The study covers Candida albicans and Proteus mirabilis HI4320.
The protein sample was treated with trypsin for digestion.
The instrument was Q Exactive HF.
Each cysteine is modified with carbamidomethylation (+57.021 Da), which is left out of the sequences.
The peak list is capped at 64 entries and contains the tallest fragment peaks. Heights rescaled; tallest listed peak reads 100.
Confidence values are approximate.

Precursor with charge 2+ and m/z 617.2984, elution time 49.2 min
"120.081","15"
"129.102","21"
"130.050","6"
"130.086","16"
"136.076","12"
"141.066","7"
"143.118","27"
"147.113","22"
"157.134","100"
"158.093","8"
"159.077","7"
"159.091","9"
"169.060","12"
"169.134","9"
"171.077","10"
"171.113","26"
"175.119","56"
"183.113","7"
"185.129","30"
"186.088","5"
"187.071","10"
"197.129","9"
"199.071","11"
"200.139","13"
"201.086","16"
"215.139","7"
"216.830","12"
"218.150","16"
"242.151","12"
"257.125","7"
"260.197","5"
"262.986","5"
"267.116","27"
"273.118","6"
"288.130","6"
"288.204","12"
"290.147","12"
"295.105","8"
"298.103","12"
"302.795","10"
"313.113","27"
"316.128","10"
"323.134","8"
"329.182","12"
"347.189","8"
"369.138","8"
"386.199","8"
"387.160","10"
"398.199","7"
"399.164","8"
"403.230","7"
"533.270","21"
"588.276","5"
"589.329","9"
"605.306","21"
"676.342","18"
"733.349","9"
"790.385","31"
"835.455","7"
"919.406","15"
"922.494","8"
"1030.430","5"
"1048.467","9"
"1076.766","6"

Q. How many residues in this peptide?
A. Length: 11 residues.

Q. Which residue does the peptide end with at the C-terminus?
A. R, arginine.

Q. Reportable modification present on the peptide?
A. No.

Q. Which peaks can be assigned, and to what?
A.
y1-NH3+: 158.093
y1+: 175.119
b2-H2O+: 199.071
NAA internal: 257.125
y2-NH3+: 273.118
y2+: 290.147
b3-H2O+: 313.113
y3-NH3+: 386.199
y3+: 403.230
y5-NH3+: 588.276
y5+: 605.306
y6+: 676.342
y7+: 790.385

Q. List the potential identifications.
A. ESNINAAMLDR 99%

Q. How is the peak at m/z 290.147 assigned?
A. The m/z 290.147 peak is y2+, meaning the last 2 residues (DR), charge 1+.